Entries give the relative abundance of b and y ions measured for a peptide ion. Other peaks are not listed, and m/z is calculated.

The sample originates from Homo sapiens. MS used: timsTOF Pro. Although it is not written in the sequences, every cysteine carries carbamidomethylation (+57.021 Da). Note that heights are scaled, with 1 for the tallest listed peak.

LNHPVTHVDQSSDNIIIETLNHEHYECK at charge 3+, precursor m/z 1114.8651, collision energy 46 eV
599.249=0.894 [y4],614.807=1.000 [b11++],772.858=0.780 [b14++],
885.942=0.432 [b16++],1114.071=0.439 [b20++],1116.453=0.712 [y8],
1489.701=0.599 [y25++],1572.711=0.076 [y12]

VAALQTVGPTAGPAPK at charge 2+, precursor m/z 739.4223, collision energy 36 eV
315.203=0.732 [y3],355.234=0.725 [b4],412.255=0.935 [y4],
469.277=0.515 [y5],584.340=0.747 [b6],738.414=0.478 [y8],
740.430=0.515 [b8],795.436=1.000 [y9],894.504=0.674 [y10],
995.552=0.928 [y11],1009.568=0.239 [b11],1066.589=0.652 [b12],
1123.611=0.174 [y12],1234.679=0.239 [b14]

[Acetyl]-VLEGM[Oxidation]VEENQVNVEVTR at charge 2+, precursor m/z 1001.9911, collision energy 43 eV
504.278=0.524 [y4],603.346=0.667 [y5],717.389=0.738 [y6],
816.457=1.000 [y7],944.516=0.679 [y8],1058.559=0.548 [y9],
1187.601=0.381 [y10],1316.644=0.667 [y11]

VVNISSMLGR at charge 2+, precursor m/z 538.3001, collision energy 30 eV
232.140=0.158 [y2],313.187=0.059 [b3],345.224=0.014 [y3],
426.271=0.148 [b4],476.265=0.086 [y4],513.303=0.145 [b5],
563.297=0.235 [y5],650.329=0.841 [y6],763.413=0.339 [y7],
877.456=1.000 [y8],976.524=0.112 [y9]

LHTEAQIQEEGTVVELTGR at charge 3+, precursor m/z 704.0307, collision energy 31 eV
232.140=0.312 [y2],251.150=0.314 [b2],333.188=0.209 [y3],
340.672=0.211 [b6++],352.198=0.227 [b3],397.214=0.454 [b7++],
437.753=0.273 [y8++],446.272=0.544 [y4],461.243=0.227 [b8++],
481.241=0.201 [b4],525.764=0.366 [b9++],552.278=0.405 [b5],
575.315=0.534 [y5],590.286=0.237 [b10++],595.307=0.302 [y11++],
618.796=0.271 [b11++],659.336=0.191 [y12++],669.320=0.338 [b12++],
674.383=1.000 [y6],680.336=0.943 [b6],718.854=0.147 [b13++],
768.389=0.278 [b14++],773.452=0.665 [y7],793.420=0.502 [b7],
832.910=0.250 [b15++],874.499=0.330 [y8],921.479=0.229 [b8],
930.471=0.186 [y17++],931.521=0.740 [y9],1050.521=0.268 [b9],
1060.563=0.178 [y10],1179.564=0.224 [b10],1189.606=0.119 [y11],
1236.585=0.224 [b11],1317.664=0.121 [y12],1337.633=0.173 [b12]

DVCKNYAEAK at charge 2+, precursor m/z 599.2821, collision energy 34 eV
218.150=1.000 [y2],418.230=0.219 [y4],581.293=0.312 [y5],
617.271=0.427 [b5],695.336=0.588 [y6],780.334=0.219 [b6],
823.431=0.651 [y7],851.372=0.500 [b7],983.461=0.266 [y8],
1051.451=0.307 [b9]

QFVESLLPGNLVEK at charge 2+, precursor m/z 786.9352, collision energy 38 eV
276.134=0.317 [b2],488.308=0.308 [y4],504.245=0.416 [b4],
602.351=0.403 [y5],756.425=1.000 [y7],817.445=0.353 [b7],
869.509=0.353 [y8],982.593=0.226 [y9],1198.647=0.326 [b11],
1198.668=0.299 [y11]

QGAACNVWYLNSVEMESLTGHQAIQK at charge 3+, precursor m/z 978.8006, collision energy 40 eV
488.192=0.874 [b5],602.235=0.213 [b6],701.304=0.693 [b7],
736.364=0.480 [y13++],785.898=0.586 [y14++],882.479=0.447 [y8],
886.436=1.000 [y16++],1024.510=0.453 [y18++],1117.549=0.513 [y19++],
1167.083=0.673 [y20++],1211.638=0.760 [y11],1224.105=0.573 [y21++],
1277.573=0.500 [b11],1339.639=0.693 [y23++],1471.721=0.293 [y13]

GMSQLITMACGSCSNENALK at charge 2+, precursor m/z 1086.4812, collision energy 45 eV
445.277=0.579 [y4],517.244=0.555 [b5],630.328=1.000 [b6],
731.376=0.665 [b7],862.416=0.421 [b8],933.453=0.433 [b9],
935.425=0.427 [y8],1079.479=0.415 [y10],1093.484=0.640 [b10],
1239.509=0.854 [y11],1310.546=0.323 [y12],1441.587=0.354 [y13],
1542.635=0.299 [y14]

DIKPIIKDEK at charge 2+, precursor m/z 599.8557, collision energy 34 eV
391.182=0.462 [y3],519.277=0.944 [y4],567.350=0.506 [b5],
632.361=0.538 [y5],680.434=0.450 [b6],745.445=0.681 [y6],
808.529=0.469 [b7],842.498=1.000 [y7],923.556=0.500 [b8],
970.593=0.469 [y8],1083.677=0.444 [y9]

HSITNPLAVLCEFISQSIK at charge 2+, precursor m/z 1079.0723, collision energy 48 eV
439.230=0.521 [b4],553.273=0.977 [b5],562.320=0.368 [y5],
675.404=0.310 [y6],933.515=0.211 [b9],951.515=1.000 [y8],
1394.735=0.345 [y12],1604.872=0.292 [y14]

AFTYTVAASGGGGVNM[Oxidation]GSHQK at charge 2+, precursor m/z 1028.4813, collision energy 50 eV
556.284=0.647 [y5],683.340=0.781 [b6],703.319=0.810 [y6],
754.377=1.000 [b7],817.362=0.638 [y7],825.414=0.657 [b8],
912.446=0.752 [b9],916.431=0.676 [y8],973.452=0.371 [y9],
1030.474=0.638 [y10],1144.516=0.752 [y12],1231.548=0.829 [y13],
1302.586=0.362 [y14],1373.623=0.419 [y15],1472.691=0.724 [y16]